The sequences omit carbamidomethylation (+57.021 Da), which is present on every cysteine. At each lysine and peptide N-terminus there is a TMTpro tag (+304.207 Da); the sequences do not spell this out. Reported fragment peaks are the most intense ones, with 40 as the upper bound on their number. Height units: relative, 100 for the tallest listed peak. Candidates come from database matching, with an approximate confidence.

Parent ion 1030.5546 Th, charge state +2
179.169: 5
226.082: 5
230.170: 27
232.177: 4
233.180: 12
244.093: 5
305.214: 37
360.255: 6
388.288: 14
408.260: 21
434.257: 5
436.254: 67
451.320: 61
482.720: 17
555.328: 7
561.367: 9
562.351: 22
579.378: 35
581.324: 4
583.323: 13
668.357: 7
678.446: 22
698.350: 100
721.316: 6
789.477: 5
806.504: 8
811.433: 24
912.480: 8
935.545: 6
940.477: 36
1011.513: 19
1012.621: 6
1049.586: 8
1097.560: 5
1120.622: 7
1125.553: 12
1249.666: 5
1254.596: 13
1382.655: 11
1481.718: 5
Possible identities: {"MFDLEANEQVQK": 0.99}
Modified residues: only the fixed ones
Elemental formula: C78[13C]14H148N18[15N]4O28S
Monoisotopic mass: 2059.0905 Da
Precursor error: +2.0 ppm
Explained intensity: 84%
Cleavages seen: 11 of 11
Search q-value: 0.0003
Taxon: Rattus norvegicus
Fragment annotation:
- 226.08: internal NE-H2O
- 244.09: internal NE
- 305.21: intact tag
- 408.26: a1
- 436.25: b1
- 451.32: y1
- 555.33: a2
- 561.37: y2-H2O
- 562.35: y2-NH3
- 579.38: y2
- 583.32: b2
- 678.45: y3
- 698.35: b3
- 789.48: y4-NH3
- 806.50: y4
- 811.43: b4
- 912.48: a5
- 935.55: y5
- 940.48: b5
- 1011.51: b6
- 1049.59: y6
- 1097.56: a7
- 1120.62: y7
- 1125.55: b7
- 1249.67: y8
- 1254.60: b8
- 1382.66: b9
- 1481.72: b10

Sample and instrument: The sample derives from Rattus norvegicus. Sample conditions: material: whole brain. Proteolytic enzyme: trypsin. Mass spectrometer: Orbitrap Fusion. Fragmentation method: HCD.